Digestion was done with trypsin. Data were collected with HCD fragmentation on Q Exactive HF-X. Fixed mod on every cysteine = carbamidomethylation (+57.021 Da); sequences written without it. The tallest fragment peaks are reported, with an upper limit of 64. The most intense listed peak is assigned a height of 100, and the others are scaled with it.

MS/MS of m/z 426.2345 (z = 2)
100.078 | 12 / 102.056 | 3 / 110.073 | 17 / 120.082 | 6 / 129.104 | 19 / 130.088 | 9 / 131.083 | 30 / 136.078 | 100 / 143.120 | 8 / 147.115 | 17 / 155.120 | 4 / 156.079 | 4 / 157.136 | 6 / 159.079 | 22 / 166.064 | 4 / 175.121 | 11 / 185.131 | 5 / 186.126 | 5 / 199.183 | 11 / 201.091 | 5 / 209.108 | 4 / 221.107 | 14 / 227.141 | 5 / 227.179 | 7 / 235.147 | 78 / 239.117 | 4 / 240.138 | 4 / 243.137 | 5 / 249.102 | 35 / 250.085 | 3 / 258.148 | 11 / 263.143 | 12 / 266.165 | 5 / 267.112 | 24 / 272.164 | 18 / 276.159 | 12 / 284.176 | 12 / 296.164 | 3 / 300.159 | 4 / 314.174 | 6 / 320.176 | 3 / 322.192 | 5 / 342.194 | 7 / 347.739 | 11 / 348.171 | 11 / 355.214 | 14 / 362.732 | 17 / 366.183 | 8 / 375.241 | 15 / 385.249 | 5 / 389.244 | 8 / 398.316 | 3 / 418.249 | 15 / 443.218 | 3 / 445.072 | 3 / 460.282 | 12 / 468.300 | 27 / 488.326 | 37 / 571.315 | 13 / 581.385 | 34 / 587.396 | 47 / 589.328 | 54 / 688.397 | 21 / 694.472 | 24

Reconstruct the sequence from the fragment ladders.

The neutral mass is 850.454 Da for the 2+ precursor at m/z 426.2345.

In the y series, reading runs from the C-terminus and begins at water plus a proton (19.018):
y1 147.115: +128.097 = K
y2 276.159: +129.044 = E
y3 389.244: +113.085 = L/I
y4 460.282: +71.038 = A
y5 589.328: +129.046 = E
y6 688.397: +99.069 = V
MH+ minus the last y ion: 163.06 = Y

Result: YVEALEK, 850.444 Da (calculated). Note that the steps do not separate L from I.

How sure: 99%
Ion assignments: {"E immonium": 102.056, "y1-H2O": 129.104, "y1-NH3": 130.088, "Y immonium": 136.078, "y1": 147.115, "a2": 235.147, "y2-H2O": 258.148, "b2": 263.143, "y2": 276.159, "EAL-H2O internal": 296.164, "VEA internal": 300.159, "EAL internal": 314.174, "y3": 389.244, "EALE internal": 443.218, "y4": 460.282, "y5-H2O": 571.315, "y5": 589.328, "y6": 688.397}
Apparently also in the isolation window: SALLIAHK, charge 2, m/z 426.77; its peaks: b2 159.079, b3 272.164, y2 284.176, y3 355.214, b4 385.249, y4 468.300, y5 581.385, y6 694.472